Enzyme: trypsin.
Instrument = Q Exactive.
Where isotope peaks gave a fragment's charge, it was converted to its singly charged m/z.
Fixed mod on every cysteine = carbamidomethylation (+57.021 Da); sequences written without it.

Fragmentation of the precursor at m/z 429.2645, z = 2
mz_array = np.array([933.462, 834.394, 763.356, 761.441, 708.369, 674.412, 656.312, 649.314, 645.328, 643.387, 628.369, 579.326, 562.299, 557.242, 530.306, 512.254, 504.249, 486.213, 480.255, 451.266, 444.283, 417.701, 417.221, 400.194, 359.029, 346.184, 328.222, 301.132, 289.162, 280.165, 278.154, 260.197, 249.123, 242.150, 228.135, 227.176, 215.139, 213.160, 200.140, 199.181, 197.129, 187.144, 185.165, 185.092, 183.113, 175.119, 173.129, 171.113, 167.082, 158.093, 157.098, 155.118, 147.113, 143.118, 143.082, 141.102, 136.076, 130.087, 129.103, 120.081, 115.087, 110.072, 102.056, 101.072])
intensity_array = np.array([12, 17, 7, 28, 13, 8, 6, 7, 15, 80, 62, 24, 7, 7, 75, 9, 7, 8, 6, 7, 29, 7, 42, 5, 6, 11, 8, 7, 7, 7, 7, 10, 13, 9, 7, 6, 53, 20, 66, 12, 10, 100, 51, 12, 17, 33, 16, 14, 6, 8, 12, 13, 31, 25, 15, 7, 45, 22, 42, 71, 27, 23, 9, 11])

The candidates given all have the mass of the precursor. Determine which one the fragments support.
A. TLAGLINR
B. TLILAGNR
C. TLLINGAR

B
b and y ions that find a matching peak: 4 for A, 8 for B and 6 for C.

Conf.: high, 99%
Fragment ions:
175.12 → y1
289.16 → y2
346.18 → y3
417.22 → y4
530.31 → y5
643.39 → y6
215.14 → b2
328.22 → b3
158.09 → y1-NH3
400.19 → y4-NH3
197.13 → b2-H2O
187.14 → a2
242.15 → int. LAG